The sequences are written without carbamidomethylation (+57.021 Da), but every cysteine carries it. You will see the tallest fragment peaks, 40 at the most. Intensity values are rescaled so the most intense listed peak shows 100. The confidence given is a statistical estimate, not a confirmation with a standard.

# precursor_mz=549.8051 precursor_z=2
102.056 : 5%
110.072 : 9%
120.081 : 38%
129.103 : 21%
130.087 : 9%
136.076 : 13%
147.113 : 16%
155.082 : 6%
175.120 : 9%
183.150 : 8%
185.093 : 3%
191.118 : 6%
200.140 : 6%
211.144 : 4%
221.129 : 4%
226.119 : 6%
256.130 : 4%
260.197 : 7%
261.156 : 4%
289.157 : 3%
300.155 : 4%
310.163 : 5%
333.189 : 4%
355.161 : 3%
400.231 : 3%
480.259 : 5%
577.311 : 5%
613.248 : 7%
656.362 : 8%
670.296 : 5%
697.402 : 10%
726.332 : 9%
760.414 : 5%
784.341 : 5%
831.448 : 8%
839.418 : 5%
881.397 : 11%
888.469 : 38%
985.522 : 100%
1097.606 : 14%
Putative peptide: LPGAEEEILK, 99%
Elemental formula: C49H83N11O17; Error: -1.1 ppm; Matched intensity: 59%; Backbone bonds with an ion: 7 of 9; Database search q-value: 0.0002; Precursor neutral mass: 1097.596 Da; Stretches of unproven order: none
Explained peaks: immonium E at 102.056 | y1-H2O at 129.103 | y1-NH3 at 130.087 | y1 at 147.113 | internal PG at 155.082 | a2 at 183.150 | b2 at 211.144 | internal PGA at 226.119 | y2 at 260.197 | internal PGAE at 355.161 | internal PGAEEE at 613.248 | b7 at 726.332 | y6 at 760.414 | y7 at 831.448 | b8 at 839.418 | y8 at 888.469 | y9 at 985.522

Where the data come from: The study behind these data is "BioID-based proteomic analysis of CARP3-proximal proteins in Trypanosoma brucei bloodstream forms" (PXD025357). The sample under study is from Trypanosoma brucei. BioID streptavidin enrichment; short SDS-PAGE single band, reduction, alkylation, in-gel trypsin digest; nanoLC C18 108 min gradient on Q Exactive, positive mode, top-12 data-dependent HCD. Enzyme used for proteolysis: trypsin. Measurements were performed with Q Exactive as the instrument. The peak lists were processed by MaxQuant, which moves fragments of known charge to their 1+ m/z.